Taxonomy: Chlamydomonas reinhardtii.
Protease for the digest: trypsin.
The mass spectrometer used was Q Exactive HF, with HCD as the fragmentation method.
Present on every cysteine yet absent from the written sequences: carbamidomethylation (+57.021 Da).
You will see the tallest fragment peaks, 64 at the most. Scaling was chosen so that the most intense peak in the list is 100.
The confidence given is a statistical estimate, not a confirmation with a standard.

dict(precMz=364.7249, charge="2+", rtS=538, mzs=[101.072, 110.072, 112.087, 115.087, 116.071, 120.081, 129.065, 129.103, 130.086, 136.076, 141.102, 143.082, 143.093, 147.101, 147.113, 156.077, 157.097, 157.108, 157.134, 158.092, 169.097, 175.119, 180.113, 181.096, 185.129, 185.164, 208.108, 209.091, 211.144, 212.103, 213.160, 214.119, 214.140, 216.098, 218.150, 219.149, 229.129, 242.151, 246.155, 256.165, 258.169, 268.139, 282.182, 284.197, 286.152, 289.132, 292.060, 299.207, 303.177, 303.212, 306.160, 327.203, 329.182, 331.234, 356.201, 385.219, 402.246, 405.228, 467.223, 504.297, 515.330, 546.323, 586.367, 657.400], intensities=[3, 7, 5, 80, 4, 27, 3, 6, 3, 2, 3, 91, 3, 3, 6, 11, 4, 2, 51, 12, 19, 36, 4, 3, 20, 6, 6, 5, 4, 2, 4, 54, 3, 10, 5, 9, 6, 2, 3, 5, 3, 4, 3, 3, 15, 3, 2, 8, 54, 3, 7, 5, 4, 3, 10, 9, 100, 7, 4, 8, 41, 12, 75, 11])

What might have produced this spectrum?
AAALVGAR
Posterior probability: 99%
Other contenders: none

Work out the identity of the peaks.
101.07 → int. GA-28
112.09 → Imm-R-17
115.09 → a2
129.07 → int. GA
129.10 → int. VG-28
143.08 → b2
157.10 → int. VG
157.11 → y1-18
157.13 → int. AL-28
158.09 → y1-17
175.12 → y1
185.13 → int. AL
185.16 → int. LV-28
213.16 → int. LV
214.12 → b3
229.13 → y2-17
246.16 → y2
256.17 → int. AAL
258.17 → y5(2+)
284.20 → int. ALV
286.15 → y3-17
299.21 → a4
303.18 → y3
327.20 → b4
385.22 → y4-17
402.25 → y4
515.33 → y5
586.37 → y6
657.40 → y7